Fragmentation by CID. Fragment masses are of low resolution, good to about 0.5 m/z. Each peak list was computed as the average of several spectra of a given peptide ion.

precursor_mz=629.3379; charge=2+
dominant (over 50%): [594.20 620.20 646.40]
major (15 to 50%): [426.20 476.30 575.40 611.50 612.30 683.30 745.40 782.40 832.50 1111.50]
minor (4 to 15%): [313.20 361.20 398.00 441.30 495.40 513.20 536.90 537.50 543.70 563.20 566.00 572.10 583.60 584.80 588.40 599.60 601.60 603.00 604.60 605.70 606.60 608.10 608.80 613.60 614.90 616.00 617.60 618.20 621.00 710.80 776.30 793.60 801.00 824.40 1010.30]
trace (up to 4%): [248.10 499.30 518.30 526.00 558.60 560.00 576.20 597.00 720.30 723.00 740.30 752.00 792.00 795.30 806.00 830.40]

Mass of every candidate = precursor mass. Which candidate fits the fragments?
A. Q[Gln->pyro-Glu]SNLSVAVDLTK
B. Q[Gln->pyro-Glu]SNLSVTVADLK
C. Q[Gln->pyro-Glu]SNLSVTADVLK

Candidate A.

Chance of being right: 99%
Ions assigned:
y2: 248.10
b3: 313.20
y3: 361.20
b4: 426.20
y4: 476.30
b5: 513.20
y5: 575.40
b6-H2O: 594.20
b6: 612.30
prec-H2O^2: 620.20
y6: 646.40
b7: 683.30
y7: 745.40
b8: 782.40
y8: 832.50
b11: 1111.50